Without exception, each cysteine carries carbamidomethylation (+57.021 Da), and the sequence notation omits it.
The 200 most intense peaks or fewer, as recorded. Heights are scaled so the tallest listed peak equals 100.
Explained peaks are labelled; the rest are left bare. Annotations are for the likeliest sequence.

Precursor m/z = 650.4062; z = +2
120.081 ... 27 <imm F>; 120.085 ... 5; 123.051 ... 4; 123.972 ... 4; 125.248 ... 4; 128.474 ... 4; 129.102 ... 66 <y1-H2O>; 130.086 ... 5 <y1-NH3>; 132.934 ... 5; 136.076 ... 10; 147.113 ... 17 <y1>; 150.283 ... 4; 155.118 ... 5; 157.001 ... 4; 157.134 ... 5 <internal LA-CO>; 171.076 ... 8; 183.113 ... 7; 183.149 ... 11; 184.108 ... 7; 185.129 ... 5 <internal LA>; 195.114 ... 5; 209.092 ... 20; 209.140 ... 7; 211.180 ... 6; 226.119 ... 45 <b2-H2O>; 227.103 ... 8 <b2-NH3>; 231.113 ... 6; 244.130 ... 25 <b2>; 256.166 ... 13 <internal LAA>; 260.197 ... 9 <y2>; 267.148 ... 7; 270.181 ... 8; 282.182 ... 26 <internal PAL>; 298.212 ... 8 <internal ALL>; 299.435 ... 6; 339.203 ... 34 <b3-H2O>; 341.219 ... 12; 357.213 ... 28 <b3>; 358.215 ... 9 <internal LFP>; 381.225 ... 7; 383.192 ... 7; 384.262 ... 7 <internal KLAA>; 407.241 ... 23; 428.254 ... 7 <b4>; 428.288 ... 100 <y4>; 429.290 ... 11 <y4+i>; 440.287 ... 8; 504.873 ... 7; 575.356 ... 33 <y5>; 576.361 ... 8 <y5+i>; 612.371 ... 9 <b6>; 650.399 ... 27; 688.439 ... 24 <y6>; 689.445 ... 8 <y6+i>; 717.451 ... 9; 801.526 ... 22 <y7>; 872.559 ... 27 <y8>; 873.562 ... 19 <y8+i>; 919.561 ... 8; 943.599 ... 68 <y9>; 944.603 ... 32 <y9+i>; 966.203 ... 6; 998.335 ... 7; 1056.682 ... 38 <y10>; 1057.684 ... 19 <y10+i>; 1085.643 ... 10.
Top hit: DKLAALLFPALK (secure)
PTMs: none | Formula: C63H106N14O15 | Theoretical neutral mass: 1298.7962 Da | Precursor error: +1.3 ppm | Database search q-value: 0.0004 | Protein's organism: Flavobacterium johnsoniae | Specificity: one end was not made by the enzyme | Stretches of unproven order: D1-K2, P9-A10

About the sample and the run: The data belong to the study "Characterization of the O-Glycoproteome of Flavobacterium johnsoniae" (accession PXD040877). Biological source: Flavobacterium johnsoniae UW101. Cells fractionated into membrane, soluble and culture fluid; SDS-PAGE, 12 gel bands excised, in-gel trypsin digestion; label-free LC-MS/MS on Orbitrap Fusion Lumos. Conditions of this sample: strain: UW101; extract: SDS-PAGE gel bands, trypsin digest. Protease for the digest: trypsin. Data were collected on Orbitrap Fusion Lumos.